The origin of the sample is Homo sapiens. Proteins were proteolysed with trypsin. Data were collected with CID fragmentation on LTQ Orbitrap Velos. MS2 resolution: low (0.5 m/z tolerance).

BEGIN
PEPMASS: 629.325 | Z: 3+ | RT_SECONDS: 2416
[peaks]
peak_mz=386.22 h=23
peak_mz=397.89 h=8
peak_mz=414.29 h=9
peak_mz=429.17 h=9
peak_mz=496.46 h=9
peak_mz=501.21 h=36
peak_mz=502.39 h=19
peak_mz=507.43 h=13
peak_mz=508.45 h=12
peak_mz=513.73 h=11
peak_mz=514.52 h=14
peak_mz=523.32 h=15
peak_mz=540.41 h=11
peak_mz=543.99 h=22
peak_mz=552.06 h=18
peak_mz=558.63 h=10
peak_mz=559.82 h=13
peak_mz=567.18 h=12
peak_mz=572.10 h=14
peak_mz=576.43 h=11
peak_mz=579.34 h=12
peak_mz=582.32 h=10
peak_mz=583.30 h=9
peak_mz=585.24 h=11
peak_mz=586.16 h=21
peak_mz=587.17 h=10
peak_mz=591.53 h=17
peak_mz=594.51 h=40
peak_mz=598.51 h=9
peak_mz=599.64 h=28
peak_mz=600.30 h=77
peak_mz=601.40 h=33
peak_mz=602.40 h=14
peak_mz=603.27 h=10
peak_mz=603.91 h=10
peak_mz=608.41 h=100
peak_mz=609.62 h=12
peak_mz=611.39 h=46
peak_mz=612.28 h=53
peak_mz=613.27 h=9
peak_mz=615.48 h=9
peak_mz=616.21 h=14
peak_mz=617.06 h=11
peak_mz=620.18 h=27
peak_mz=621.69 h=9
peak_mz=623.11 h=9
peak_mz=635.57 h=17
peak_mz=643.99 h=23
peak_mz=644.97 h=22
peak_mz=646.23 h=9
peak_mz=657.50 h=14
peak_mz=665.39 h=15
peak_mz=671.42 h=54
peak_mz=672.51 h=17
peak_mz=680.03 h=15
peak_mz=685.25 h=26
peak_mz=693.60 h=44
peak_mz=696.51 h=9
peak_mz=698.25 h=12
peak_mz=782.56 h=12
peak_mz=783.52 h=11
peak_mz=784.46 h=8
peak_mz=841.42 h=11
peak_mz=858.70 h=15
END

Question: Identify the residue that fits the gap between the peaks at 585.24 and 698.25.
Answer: The step is 113.01; leucine or isoleucine (L/I) has residue mass 113.08 and matches it.

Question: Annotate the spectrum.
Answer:
  386.22 y3+
  501.21 y4+
  600.30 y5+
  671.42 y6+
  841.42 y8+
  585.24 b5+
  698.25 b6+
  523.32 b9++
  552.06 b10++
  608.41 b11++
  643.99 b12++
  693.60 b13++
  594.51 y11++ or y16-H2O+++
  601.40 y5+ iso1
  672.51 y6+ iso1

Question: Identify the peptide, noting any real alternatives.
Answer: SVRQNLAEM(+15.99)GLAVDPNR, near certain

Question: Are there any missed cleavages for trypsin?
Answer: The enzyme failed to cut after R3, giving a count of 1.

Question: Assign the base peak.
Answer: The identity of the m/z 608.41 peak is b11++: the first 11 residues (SVRQNLAEMGL), charge 2+.

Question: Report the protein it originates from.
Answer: Nucleolar protein 16 (NOP16, Q9Y3C1), residues 48 to 64.

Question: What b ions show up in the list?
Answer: b5, b6, b9, b10, b11, b12 and b13.